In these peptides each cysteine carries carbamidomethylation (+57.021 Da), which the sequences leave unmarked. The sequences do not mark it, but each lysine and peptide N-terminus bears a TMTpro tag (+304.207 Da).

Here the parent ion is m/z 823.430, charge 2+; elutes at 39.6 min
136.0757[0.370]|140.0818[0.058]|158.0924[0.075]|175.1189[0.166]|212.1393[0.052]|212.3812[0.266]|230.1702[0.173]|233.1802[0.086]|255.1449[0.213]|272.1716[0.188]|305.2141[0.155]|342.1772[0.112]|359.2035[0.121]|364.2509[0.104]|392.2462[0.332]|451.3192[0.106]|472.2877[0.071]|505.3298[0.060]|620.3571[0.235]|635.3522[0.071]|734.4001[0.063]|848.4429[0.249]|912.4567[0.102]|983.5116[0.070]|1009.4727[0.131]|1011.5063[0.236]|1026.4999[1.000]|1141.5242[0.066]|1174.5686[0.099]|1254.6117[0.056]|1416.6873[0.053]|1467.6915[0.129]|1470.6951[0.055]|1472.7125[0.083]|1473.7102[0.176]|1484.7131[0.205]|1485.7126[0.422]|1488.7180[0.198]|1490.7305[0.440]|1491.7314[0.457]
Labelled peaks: y1 +R = 175.1189, y2 +P = 272.1716, y3 +S = 359.2035, y4 +I = 472.2877, y5 +Y = 635.3522, y8 +GGY = 912.4567, y9 +N = 1026.4999, y10 +D = 1141.5242, y11 +L = 1254.6117, b1 +S = 392.2462, b2 +L = 505.3298, b3 +D = 620.3571, b4 +N = 734.4001, b6 +GG = 848.4429, b7 +Y = 1011.5063, b8 +Y = 1174.5686, y1-NH3 = 158.0924, y2-NH3 = 255.1449, y3-NH3 = 342.1772, y9-NH3 = 1009.4727, a1 = 364.2509, a7 = 983.5116, imm(Y) = 136.0757, whole tag = 305.2141
Top hit: SLDNGGYYISPR (confident)
Chemical formula: C67[13C]7H113N17[15N]2O23 | Monoisotopic mass: 1644.8432 Da | Intensity explained: 59% | Backbone bonds with an ion: 10 of 11 | Precursor neutral mass: 1644.845 Da | Residues the ladder does not order: none

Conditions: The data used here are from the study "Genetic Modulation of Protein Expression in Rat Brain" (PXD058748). This sample is of Rattus norvegicus origin. Experimental condition: material: whole brain. Proteolysis: trypsin. Measured on Orbitrap Fusion (HCD).